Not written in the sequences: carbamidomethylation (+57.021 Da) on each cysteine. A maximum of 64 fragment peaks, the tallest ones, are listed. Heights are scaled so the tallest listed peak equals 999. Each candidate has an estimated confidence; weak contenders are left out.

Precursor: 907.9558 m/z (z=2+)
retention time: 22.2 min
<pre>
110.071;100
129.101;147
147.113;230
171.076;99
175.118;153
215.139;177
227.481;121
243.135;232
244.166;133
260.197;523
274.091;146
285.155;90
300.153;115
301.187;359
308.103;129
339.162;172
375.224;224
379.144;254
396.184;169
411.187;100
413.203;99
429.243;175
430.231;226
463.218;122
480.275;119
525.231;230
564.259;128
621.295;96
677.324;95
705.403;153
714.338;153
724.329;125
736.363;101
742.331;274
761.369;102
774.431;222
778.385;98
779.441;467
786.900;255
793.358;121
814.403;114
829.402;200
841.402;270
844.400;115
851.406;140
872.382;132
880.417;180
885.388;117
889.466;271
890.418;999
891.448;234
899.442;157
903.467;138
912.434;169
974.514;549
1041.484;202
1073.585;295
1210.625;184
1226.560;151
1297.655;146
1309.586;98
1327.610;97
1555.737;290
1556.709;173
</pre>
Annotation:
| m/z | ion |
|---|---|
| 147.113 | y1 |
| 260.197 | y2 |
| 375.224 | y3 |
| 774.431 | y7 |
| 903.467 | y8 |
| 974.514 | y9 |
| 1073.585 | y10 |
| 1210.625 | y11 |
| 1297.655 | y12 |
| 736.363 | y14^2+ |
| 786.900 | y15^2+ |
| 851.406 | y16^2+ |
| 243.135 | b2 |
| 742.331 | b7 |
| 841.402 | b8 |
| 912.434 | b9 |
| 1041.484 | b10 |
| 1226.560 | b12 |
| 1327.610 | b13 |
| 1555.737 | b15 |
| 129.101 | y1-H2O |
| 778.385 | y15-NH3^2+ |
| 413.203 | b4-H2O |
| 724.329 | b7-H2O |
| 1309.586 | b13-H2O |
| 215.139 | a2 |
| 714.338 | a7 |
| 899.442 | precursor-NH3^2+ |
| 300.153 | internal-VAE |
| 110.071 | H immonium |
Peptide: IETSSSHVAEGQTLDLK, almost certain, 99%
Calculated monoisotopic mass: 1813.9058 Da; Precursor error: -4.8 ppm; Intensity explained: 48%; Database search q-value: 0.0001; From protein: Basement membrane-specific heparan sulfate proteoglycan core protein (HSPG2, A0AAA9TDR0); Protein positions: 2842-2858; Species: Bos taurus; Order not fixed by the main ion series: G11-Q12

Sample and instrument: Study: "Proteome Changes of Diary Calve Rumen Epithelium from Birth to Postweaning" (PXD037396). Source species: Bos taurus. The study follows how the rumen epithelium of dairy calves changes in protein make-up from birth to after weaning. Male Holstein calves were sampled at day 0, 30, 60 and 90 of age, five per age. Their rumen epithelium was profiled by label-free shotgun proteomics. Experimental condition: strain: Holstein; material: rumen epithelium. The proteins underwent trypsin digestion. MS instrument: Q Exactive HF | fragmentation: HCD.